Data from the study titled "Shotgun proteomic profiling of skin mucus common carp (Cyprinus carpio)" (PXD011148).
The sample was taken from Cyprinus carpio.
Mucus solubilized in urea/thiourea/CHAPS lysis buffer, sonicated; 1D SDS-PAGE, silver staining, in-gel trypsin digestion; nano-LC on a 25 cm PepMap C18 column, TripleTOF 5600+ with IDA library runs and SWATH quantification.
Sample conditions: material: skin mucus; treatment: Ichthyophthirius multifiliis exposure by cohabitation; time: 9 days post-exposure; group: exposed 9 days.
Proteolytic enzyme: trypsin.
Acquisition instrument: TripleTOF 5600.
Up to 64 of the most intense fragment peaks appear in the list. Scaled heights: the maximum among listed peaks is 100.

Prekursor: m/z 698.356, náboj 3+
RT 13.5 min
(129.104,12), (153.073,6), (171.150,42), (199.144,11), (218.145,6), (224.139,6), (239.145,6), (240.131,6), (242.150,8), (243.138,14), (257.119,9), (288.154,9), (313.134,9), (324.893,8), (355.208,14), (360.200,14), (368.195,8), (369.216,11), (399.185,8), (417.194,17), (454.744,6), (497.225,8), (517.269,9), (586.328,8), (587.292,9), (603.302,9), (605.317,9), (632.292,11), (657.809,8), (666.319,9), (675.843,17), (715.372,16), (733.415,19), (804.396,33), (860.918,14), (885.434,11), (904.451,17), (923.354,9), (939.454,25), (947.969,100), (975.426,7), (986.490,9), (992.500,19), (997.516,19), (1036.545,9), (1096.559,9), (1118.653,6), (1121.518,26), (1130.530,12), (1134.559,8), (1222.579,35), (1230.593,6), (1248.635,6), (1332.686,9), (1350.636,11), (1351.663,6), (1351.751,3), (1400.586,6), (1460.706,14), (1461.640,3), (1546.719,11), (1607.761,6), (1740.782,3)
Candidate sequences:
* VVSSIEQKTEGSDKQQMAK - confident
Calculated mass: 2092.0470 Da
Intensity explained: 55%
Precursor neutral mass: 2092.046 Da
Stretches of unproven order: E6-Q7, G11-D13, Q15-K19
What each peak is: 605.317 y_5+, 733.415 y_6+, 992.500 y_9+, 1121.518 y_10+, 1222.579 y_11+, 675.843 y_12++, 1607.761 y_14+, 804.396 y_14++, 860.918 y_15++, 904.451 y_16++, 603.302 y_16+++, 947.969 y_17++, 997.516 y_18++, 199.144 b_2+, 129.104 y_1-H2O+, 1332.686 y_12-H2O+, 1460.706 y_13-H2O+, 939.454 y_17-NH3++, 171.150 a_2+, 243.138 internal-IE